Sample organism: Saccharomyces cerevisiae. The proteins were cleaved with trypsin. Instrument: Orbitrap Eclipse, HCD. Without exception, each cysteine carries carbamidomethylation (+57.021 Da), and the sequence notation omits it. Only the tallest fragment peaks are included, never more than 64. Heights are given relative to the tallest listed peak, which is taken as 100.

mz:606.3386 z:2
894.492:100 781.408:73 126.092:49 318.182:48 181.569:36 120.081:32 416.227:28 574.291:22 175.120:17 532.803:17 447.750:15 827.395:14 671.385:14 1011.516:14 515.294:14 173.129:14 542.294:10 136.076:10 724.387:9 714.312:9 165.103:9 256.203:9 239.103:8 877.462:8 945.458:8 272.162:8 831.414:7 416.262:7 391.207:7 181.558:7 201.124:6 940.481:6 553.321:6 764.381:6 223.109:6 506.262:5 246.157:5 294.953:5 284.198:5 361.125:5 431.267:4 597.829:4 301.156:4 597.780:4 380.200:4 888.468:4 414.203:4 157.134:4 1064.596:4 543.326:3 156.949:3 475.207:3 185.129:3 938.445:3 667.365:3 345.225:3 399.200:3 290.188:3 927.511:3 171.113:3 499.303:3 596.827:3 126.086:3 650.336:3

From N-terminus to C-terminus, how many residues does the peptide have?
Length: 10 residues.

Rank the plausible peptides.
FK[+42.0106]LGGNHK[+42.0106]AR
How sure: 0.90
Alternative assignments: none close

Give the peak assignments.
* 120.081 = Imm-F
* 126.092 = Imm-K(ac)-17
* 171.113 = LG internal
* 175.120 = y1
* 246.157 = y2
* 256.203 = K[+42.0106]L-28 internal
* 284.198 = K[+42.0106]L internal
* 290.188 = a2
* 301.156 = b2-17
* 318.182 = b2
* 391.207 = y7^2
* 416.262 = y3
* 431.267 = b3
* 447.750 = y8^2
* 532.803 = y9^2
* 553.321 = y4
* 597.829 = parent-17^2
* 650.336 = y5-17
* 667.365 = y5
* 724.387 = y6
* 764.381 = y7-17
* 781.408 = y7
* 877.462 = y8-17
* 894.492 = y8
* 1064.596 = y9

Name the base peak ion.
Peak at m/z 894.492, assigned y8: the last 8 residues (LGGNHKAR), charge 1+.

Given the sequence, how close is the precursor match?
Theoretical m/z 606.3358; mass error +4.6 ppm.

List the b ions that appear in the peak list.
b2 and b3.

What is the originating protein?
ADP-ribosylation factor GTPase-activating protein GLO3 (GLO3, P38682), residues 84 to 93.